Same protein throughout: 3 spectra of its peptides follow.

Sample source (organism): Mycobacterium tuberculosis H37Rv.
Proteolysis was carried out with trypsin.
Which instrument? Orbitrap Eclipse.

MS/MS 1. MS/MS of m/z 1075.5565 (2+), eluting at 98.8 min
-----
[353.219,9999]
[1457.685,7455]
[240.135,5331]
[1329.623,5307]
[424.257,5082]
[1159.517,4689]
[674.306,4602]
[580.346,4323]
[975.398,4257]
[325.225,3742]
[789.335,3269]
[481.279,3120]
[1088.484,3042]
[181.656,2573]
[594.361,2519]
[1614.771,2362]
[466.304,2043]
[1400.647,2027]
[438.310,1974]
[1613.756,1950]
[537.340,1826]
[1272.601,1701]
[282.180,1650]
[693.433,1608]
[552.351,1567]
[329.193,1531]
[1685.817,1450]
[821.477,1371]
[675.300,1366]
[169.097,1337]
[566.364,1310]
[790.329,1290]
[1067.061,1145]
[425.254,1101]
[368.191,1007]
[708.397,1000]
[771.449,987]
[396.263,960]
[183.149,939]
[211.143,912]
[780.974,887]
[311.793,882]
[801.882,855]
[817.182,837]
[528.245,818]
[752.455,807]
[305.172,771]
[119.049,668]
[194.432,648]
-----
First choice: IPAALAGVGAGLAIADDC[Carbamidomethyl]ANGPR [0.99]
Annotation: 169.097 is internal PA | 183.149 is a2 | 211.143 is b2 | 240.135 is internal PAA | 282.180 is b3 | 325.225 is a4 | 329.193 is y3 | 353.219 is b4 | 424.257 is internal PAALA | 438.310 is a5 | 466.304 is b5 | 481.279 is internal PAALAG | 537.340 is b6 | 566.364 is a7 | 594.361 is b7 | 674.306 is y6 | 693.433 is b8 | 789.335 is y7 | 821.477 is b10 | 975.398 is y9 | 1088.484 is y10 | 1159.517 is y11 | 1272.601 is y12 | 1329.623 is y13 | 1400.647 is y14 | 1457.685 is y15 | 1613.756 is y17 | 1614.771 is y17 M+1

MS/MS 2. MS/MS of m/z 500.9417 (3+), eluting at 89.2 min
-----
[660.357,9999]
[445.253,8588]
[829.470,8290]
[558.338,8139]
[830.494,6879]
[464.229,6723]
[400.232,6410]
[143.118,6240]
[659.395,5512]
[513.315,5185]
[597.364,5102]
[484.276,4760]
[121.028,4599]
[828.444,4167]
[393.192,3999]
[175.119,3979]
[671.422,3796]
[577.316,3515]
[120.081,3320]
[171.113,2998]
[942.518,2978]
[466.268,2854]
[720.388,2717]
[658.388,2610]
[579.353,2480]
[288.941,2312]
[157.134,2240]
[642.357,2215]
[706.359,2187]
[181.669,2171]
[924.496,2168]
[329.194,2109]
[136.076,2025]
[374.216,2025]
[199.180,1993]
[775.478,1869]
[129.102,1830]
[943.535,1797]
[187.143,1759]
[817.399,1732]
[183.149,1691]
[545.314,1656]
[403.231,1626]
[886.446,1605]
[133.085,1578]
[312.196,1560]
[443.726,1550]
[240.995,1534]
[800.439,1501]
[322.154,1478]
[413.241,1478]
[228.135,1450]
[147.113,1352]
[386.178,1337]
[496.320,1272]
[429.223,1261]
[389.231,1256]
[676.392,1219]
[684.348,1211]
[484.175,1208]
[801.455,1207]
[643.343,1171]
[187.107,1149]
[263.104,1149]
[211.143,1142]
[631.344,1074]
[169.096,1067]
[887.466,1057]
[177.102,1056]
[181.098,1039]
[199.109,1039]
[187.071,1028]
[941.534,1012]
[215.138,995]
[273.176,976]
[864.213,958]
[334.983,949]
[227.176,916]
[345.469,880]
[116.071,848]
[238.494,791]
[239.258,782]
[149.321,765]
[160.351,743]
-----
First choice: TPITALPTELAAM[Oxidation]R [0.99]
Annotation: 171.113 is a2 | 175.119 is y1 | 181.098 is b2-H2O | 199.109 is b2 | 312.196 is b3 | 322.154 is y2 | 329.194 is y3-CH4SO | 393.192 is y3 | 400.232 is y4-CH4SO | 413.241 is b4 | 443.726 is y8-H2O^2 | 464.229 is y4 | 466.268 is b5-H2O | 484.276 is b5 | 513.315 is y5-CH4SO | 577.316 is y5 | 579.353 is b6-H2O | 597.364 is b6 | 642.357 is y6-CH4SO | 643.343 is y12-NH3^2 | 676.392 is b7-H2O | 706.359 is y6 | 886.446 is y8-H2O | 924.496 is b9
Probable co-eluting peptide: RQLFDPALLAQAR, charge 3, m/z 500.29; its peaks: 374.216 is y3 | 445.253 is y4 | 558.338 is y5 | 671.422 is y6

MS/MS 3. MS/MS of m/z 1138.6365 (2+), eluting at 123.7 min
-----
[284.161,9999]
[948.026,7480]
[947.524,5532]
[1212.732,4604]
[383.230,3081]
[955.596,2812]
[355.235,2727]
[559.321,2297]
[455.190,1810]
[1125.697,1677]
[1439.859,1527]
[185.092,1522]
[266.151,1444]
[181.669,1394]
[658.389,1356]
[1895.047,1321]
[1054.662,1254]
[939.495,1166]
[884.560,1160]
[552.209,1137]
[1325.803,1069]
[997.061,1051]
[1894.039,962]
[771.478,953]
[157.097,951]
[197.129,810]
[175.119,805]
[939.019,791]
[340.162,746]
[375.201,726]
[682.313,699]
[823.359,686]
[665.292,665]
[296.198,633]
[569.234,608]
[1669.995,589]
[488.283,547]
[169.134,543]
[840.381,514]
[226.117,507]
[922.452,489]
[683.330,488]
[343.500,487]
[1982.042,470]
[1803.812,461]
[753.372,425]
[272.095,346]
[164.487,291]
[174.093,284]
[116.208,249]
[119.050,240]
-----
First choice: SPVVPGANDNLSAVALLVALAER [0.99]
Annotation: 157.097 is a2 | 169.134 is internal PV-CO | 175.119 is y1 | 185.092 is b2 | 197.129 is internal PV | 226.117 is internal PGA | 266.151 is b3-H2O | 284.161 is b3 | 296.198 is internal PVV | 340.162 is internal PGAN | 355.235 is a4 | 375.201 is y3 | 383.230 is b4 | 455.190 is internal PGAND | 488.283 is y4 | 559.321 is y5 | 569.234 is internal PGANDN | 658.389 is y6 | 771.478 is y7 | 884.560 is y8 | 939.019 is y19-NH3^2 | 947.524 is y19^2 | 948.026 is y19^2 M+1 | 955.596 is y9 | 997.061 is y20^2 | 1054.662 is y10 | 1125.697 is y11 | 1212.732 is y12 | 1439.859 is y14 | 1894.039 is y19 | 1895.047 is y19 M+1

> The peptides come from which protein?
Conserved protein (Rv1770, O06803).

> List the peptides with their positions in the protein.
TPITALPTELAAMR (29-42), IPAALAGVGAGLAIADDCANGPR (116-138), SPVVPGANDNLSAVALLVALAER (249-271).

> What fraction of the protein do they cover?
They account for 60 of the protein's 428 residues (14%).